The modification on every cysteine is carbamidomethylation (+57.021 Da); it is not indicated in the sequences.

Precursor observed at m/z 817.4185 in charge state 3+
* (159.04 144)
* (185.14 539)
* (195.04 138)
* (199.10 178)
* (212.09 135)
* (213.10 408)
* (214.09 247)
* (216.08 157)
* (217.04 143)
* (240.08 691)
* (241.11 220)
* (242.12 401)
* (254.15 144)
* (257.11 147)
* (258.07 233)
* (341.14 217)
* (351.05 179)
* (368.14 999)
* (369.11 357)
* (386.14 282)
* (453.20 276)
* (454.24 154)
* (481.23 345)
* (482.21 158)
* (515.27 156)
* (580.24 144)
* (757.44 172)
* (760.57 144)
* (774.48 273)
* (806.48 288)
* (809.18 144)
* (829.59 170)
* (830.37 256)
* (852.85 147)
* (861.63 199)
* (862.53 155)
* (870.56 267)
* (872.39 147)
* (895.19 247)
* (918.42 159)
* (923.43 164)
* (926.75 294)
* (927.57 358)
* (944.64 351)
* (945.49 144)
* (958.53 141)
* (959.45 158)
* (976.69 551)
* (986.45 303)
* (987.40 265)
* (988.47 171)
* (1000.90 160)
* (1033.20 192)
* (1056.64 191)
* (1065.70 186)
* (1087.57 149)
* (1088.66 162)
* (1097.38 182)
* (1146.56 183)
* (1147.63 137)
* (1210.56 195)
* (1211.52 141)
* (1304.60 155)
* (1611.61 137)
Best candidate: EQQIVIQSSGGLSK(+8)DDIENM(ox)VK(+8) [confident]
Modifications: a heavy SILAC label on K14, oxidation on M20 and a heavy SILAC label on K22 | Monoisotopic mass: 2449.2341 Da | Mass error: -0.2 ppm | Protein match: Stress-70 protein, mitochondrial (HSPA9, P38646) | Location: 542-563 | Observed mass: 2449.234 Da | Order taken from the database: V5-I6, S8-L12, S13-D15, I17-E18, N19-M20, V21-K22
Labelled peaks:
* 240.08 = b2-H2O
* 254.15 = y2
* 258.07 = b2
* 368.14 = b3-H2O
* 369.11 = b3-H2O isotope
* 386.14 = b3
* 481.23 = b4-H2O
* 515.27 = y4
* 580.24 = b5-H2O
* 757.44 = y6
* 774.48 = y21+++
* 806.48 = y15++
* 861.63 = y16-H2O++
* 870.56 = y16++
* 872.39 = y7
* 895.19 = b17-H2O++
* 926.75 = y17++ or b8
* 959.45 = b18-H2O++
* 976.69 = y18++
* 1033.20 = y19++
* 1097.38 = y20++
* 1210.56 = y10
* 1211.52 = y10 isotope
* 1611.61 = y15

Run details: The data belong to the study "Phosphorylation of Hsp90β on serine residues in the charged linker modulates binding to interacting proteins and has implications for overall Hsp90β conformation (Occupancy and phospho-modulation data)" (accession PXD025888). Taxonomy: Homo sapiens. The measurements were made on Orbitrap Fusion. Fragment tolerance: 0.5 m/z.